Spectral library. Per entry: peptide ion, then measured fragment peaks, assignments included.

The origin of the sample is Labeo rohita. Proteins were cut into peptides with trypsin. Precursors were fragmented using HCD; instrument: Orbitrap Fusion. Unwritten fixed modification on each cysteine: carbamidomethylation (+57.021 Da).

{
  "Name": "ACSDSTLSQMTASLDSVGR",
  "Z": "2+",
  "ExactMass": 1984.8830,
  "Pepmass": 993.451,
  "msms": [[111.223, 6], [136.075, 13], [146.339, 7], [167.839, 7], [173.459, 8], [173.472, 100], [175.117, 17, "y1"], [212.682, 7], [232.072, 12, "b2"], [232.139, 13, "y2"], [287.168, 11], [303.642, 9], [418.240, 19, "y4"], [434.133, 10, "b4"], [733.381, 10, "y7"], [734.363, 11], [905.457, 22, "y9"], [1036.497, 25, "y10"], [1164.550, 21, "y11"], [1251.580, 27, "y12"], [1252.583, 42], [1253.568, 20], [1264.422, 10]]
}
Est. probability: 99%

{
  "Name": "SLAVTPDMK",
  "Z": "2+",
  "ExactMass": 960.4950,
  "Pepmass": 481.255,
  "msms": [[102.054, 3], [110.070, 4], [120.080, 17], [129.101, 12, "y1-H2O"], [130.085, 4, "y1-NH3"], [136.075, 10], [141.101, 6], [142.122, 5], [143.117, 9, "internal-AV-CO"], [147.112, 10, "y1"], [157.132, 2], [159.075, 3], [159.091, 3], [169.132, 12], [171.111, 6, "internal-AV"], [173.092, 3], [173.127, 100, "a2"], [173.144, 2], [173.479, 8], [175.117, 8], [177.101, 24], [187.143, 10], [197.127, 3], [199.106, 6, "internal-TP"], [201.122, 34, "b2"], [205.096, 12], [213.085, 6, "internal-PD"], [215.137, 5], [218.149, 2], [226.119, 2], [227.101, 6], [249.158, 2], [272.160, 16, "b3"], [276.132, 7], [278.151, 21, "y2"], [314.133, 4, "internal-TPD"], [344.126, 4, "internal-PDM"], [351.199, 3], [359.237, 4], [389.249, 3], [393.177, 4, "y3"], [400.263, 5], [424.755, 5], [472.217, 3, "y4-H2O"], [485.185, 3], [487.295, 6], [490.229, 40, "y4"], [502.330, 5], [567.333, 3], [573.268, 3, "y5-H2O"], [591.275, 24, "y5"], [614.224, 4], [614.817, 5], [616.336, 13], [662.357, 10], [680.410, 3], [687.371, 15], [690.342, 10, "y6"], [743.371, 3, "y7-H2O"], [758.407, 22], [761.379, 41, "y7"], [765.371, 8], [848.434, 4], [864.440, 3]]
}
Est. probability: 99%

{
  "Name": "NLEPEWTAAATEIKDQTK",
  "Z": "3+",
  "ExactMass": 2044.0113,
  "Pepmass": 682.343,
  "msms": [[102.054, 18, "Imm-E"], [120.080, 19], [129.101, 20, "y1-H2O"], [130.086, 7, "y1-NH3"], [136.075, 25], [147.112, 11, "y1"], [155.079, 8], [159.091, 14, "Imm-W"], [173.451, 6], [173.465, 48], [173.483, 26], [173.495, 8], [175.118, 8], [183.111, 11], [193.096, 9], [199.106, 10, "internal-EP-CO"], [200.138, 100, "a2"], [201.121, 12], [211.106, 26, "b2-NH3"], [215.138, 7], [227.101, 33, "internal-EP"], [228.133, 77, "b2"], [244.127, 6, "internal-KD"], [298.137, 12], [340.148, 7, "b3-NH3"], [357.174, 44, "b3"], [376.215, 6, "y3"], [395.420, 6], [413.182, 9], [491.244, 13, "y4"], [496.215, 13], [514.226, 7, "internal-PEWT"], [563.950, 19], [585.269, 10], [588.317, 9, "y11^2+"], [619.338, 12, "y5"], [638.839, 7, "y12^2+"], [639.334, 10], [647.326, 8], [656.304, 9], [689.367, 7], [731.873, 13, "y13^2+"], [732.392, 19], [733.417, 6], [796.911, 8], [836.421, 12, "y15-NH3^2+"], [844.921, 59, "y15^2+"], [861.453, 6, "y7"], [878.423, 6], [900.444, 10, "y16-H2O^2+"], [900.937, 12, "y16-NH3^2+"], [901.460, 9], [909.946, 11], [918.428, 6], [919.419, 7], [923.481, 12], [936.443, 8], [962.498, 22, "y8"], [1033.540, 29, "y9"], [1064.519, 8], [1104.581, 29, "y10"], [1175.611, 29, "y11"], [1276.663, 17, "y12"], [1463.739, 10]]
}
Est. probability: 99%

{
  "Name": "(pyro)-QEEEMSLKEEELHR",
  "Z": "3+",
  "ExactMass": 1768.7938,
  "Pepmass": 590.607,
  "msms": [[101.070, 21, "Imm-Q"], [102.054, 44, "Imm-E"], [110.070, 26, "Imm-H"], [129.101, 100], [136.074, 28], [147.111, 17], [157.132, 61], [173.091, 17], [173.468, 46], [175.117, 47, "y1"], [185.127, 22], [187.106, 67], [195.074, 20], [197.127, 21], [213.085, 26, "a2"], [215.137, 31], [241.080, 77, "b2"], [242.148, 17], [243.132, 18], [246.154, 35], [259.090, 34], [312.175, 18, "y2"], [313.185, 39], [370.121, 28, "b3"], [425.260, 16, "y3"], [462.227, 37, "y7-NH3^2+"], [470.743, 34, "y7^2+"], [489.235, 27], [499.162, 21, "b4"], [528.779, 22], [554.300, 25, "y4"], [569.624, 22], [569.959, 39], [570.799, 62, "y9^2+"], [579.276, 26], [585.281, 28], [587.279, 21], [625.293, 45], [636.319, 64, "y10^2+"], [650.314, 17], [651.293, 25], [683.338, 30, "y5"], [692.337, 17], [693.338, 24], [700.841, 25, "y11^2+"], [724.331, 27], [725.853, 19], [747.356, 21], [754.330, 58], [756.349, 22, "y12-H2O^2+"], [756.859, 24], [757.852, 20], [758.358, 28], [765.372, 18], [765.856, 23], [778.365, 16], [781.375, 20], [788.328, 31], [812.382, 59, "y6"], [821.877, 16], [867.412, 64], [940.475, 28, "y7"], [978.459, 17], [995.470, 35]]
}
Est. probability: 99%

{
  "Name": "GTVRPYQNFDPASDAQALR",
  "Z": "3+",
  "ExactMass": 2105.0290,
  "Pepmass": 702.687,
  "msms": [[120.080, 35, "Imm-F"], [129.101, 10], [136.074, 10, "Imm-Y"], [141.101, 11, "internal-PA-CO"], [147.112, 7], [155.080, 7], [169.096, 9, "internal-PA"], [173.476, 25], [175.118, 11, "y1"], [200.101, 6, "internal-AQ"], [204.133, 8], [244.073, 10], [262.116, 6, "internal-NF"], [283.109, 16], [291.164, 6], [292.127, 7, "internal-YQ"], [315.128, 12, "internal-DAQ"], [362.200, 6], [414.243, 16, "b4"], [458.731, 8, "b8^2+"], [464.743, 36, "y9^2+"], [487.296, 7, "y4"], [532.262, 6, "b9^2+"], [558.332, 19, "y5"], [564.259, 13], [605.765, 7], [635.295, 22], [670.791, 7], [673.357, 10, "y6"], [674.358, 17, "b6"], [685.372, 18], [687.344, 6], [696.319, 17], [719.320, 10], [748.378, 8], [751.343, 8], [760.389, 33, "y7"], [776.354, 6], [790.834, 9], [802.412, 21, "b7"], [831.424, 25, "y8"], [832.417, 14], [840.369, 8], [889.418, 10], [912.364, 14], [916.457, 26, "b8"], [928.478, 100, "y9"], [942.401, 11], [947.423, 7], [953.431, 6], [953.927, 8], [992.447, 9], [1002.499, 7], [1013.434, 12], [1020.497, 6], [1021.502, 10], [1025.453, 9], [1043.502, 22, "y10"], [1063.511, 14], [1094.496, 9], [1115.582, 9], [1178.550, 47, "b10"], [1211.509, 6], [1340.548, 6]]
}
Est. probability: 99%